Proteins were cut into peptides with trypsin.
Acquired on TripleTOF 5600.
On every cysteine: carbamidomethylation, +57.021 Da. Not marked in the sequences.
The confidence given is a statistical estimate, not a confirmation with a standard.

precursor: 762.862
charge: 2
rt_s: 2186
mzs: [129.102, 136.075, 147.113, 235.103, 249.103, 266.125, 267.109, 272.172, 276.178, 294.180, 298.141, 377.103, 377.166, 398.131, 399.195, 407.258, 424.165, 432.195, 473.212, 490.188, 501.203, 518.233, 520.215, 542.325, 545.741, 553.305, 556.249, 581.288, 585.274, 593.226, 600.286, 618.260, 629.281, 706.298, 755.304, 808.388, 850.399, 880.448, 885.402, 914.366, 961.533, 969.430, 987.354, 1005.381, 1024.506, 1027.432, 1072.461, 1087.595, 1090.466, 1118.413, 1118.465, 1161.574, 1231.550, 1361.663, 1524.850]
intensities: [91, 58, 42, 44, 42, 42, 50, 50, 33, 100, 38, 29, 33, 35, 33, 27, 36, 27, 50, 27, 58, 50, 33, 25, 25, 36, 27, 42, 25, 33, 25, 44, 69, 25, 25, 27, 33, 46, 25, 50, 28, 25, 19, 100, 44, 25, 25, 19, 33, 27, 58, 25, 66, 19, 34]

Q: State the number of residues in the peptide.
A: Residue count: 12.

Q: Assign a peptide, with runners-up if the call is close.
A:
1) YAEHQTDCLIFK (confidence 99%)

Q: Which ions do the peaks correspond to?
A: 1005.381 (b8+), 294.180 (y2+), 129.102 (y1-H2O+), 1231.550 (b10+), 1118.465 (b9+), 136.075 (Imm-Y), 501.203 (b4+), 473.212 (a4+), 1024.506 (y8+), 147.113 (y1+), 581.288 (y9++), 1090.466 (a9+), 407.258 (y3+), 1161.574 (y9+), 987.354 (b8-H2O+), 1361.663 (y11+)